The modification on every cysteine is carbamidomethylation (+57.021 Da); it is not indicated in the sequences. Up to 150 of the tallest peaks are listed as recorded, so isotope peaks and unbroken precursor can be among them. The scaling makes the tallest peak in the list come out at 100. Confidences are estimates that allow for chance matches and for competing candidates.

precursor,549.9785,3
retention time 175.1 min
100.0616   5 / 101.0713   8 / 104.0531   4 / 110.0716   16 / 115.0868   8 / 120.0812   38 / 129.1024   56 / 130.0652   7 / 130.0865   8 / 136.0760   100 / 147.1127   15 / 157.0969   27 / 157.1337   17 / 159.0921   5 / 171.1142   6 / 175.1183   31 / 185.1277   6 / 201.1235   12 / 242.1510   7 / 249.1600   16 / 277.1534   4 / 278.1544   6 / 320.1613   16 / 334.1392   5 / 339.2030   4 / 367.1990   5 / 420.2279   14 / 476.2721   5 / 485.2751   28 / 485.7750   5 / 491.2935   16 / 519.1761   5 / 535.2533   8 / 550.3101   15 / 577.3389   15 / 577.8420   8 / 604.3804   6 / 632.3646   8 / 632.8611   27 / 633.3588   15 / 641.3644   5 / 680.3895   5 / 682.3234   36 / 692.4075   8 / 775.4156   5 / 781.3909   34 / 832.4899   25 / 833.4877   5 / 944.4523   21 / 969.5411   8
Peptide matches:
- [Gln->pyro-Glu]-QAALQALHDLITSKR, probability 99%
Chemical formula: C72H122N22O22
Monoisotopic mass: 1646.9104 Da
Error: +2.0 ppm
Intensity explained: 31%
Neutral mass: 1646.914 Da
Residues whose order the peaks leave open: Q1-L4, A6-L7, D9-L10, T12-K14
Peak annotations: 175.1183 y1, 491.2935 y4, 604.3804 y5, 832.4899 y7, 969.5411 y8, 485.2751 y8 2+, 577.3389 y10 2+, 641.3644 y11 2+, 367.1990 b4, 476.2721 y8-H2O 2+, 632.3646 y11-H2O 2+, 632.8611 y11-NH3 2+, 339.2030 a4, 101.0713 Imm-Q, 110.0716 Imm-H, 485.7750 y8 2+ isotope, 577.8420 y10 2+ isotope, 633.3588 y11-NH3 2+ isotope, 833.4877 y7 isotope

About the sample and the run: Digest: trypsin. Spectra from Q Exactive.